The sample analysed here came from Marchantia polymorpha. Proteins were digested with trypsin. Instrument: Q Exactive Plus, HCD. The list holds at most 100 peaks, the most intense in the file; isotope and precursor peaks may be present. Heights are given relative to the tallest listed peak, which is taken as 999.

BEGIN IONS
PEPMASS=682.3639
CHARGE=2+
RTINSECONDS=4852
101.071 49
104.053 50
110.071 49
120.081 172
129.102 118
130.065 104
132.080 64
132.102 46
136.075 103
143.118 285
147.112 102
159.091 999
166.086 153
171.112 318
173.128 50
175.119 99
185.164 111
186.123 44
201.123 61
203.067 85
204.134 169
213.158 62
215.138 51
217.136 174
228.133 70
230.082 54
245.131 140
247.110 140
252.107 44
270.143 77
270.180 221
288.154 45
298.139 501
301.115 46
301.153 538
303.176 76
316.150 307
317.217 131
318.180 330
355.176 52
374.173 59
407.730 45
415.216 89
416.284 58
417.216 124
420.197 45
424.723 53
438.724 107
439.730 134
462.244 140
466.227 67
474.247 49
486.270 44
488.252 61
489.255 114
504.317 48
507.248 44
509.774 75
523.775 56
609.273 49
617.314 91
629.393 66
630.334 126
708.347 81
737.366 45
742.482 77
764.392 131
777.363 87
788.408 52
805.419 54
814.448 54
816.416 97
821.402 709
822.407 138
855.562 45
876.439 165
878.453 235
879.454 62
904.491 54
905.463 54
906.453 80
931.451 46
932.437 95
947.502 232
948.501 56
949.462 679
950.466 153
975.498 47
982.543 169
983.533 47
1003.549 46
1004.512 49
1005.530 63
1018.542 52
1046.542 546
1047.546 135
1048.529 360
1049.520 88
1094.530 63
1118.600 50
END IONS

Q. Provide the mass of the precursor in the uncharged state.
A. 1362.713 Da [(m/z − 1.00728) × 2].

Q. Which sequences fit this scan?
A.
* AVVM[Oxidation]PLHNPAWL - 0.99

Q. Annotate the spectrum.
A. 104.05 -> Imm-M | 110.07 -> Imm-H | 132.10 -> y1 | 143.12 -> a2 | 159.09 -> Imm-W | 171.11 -> b2 | 270.18 -> b3 | 318.18 -> y2 | 355.18 -> int. PAW | 417.22 -> b4 | 420.20 -> int. HNPA | 439.73 -> b8^2 | 462.24 -> int. PLHN | 486.27 -> y4 | 488.25 -> b9^2 | 523.78 -> b10^2 | 630.33 -> int. PLHNPA | 737.37 -> y6 | 878.45 -> b8 | 879.45 -> b8 isotope | 947.50 -> y8 | 948.50 -> y8 isotope | 975.50 -> b9 | 982.54 -> b10-CH4SO | 1018.54 -> a10 | 1046.54 -> b10 | 1047.55 -> b10 isotope
Probably co-isolated: DSIVQGFQWGAR [z=2] - 175.12 -> y1 | 203.07 -> b2 | 303.18 -> y3 | 316.15 -> b3 | 415.22 -> b4 | 489.26 -> y4 | 617.31 -> y5 | 821.40 -> y7 | 949.46 -> y8 | 1048.53 -> y9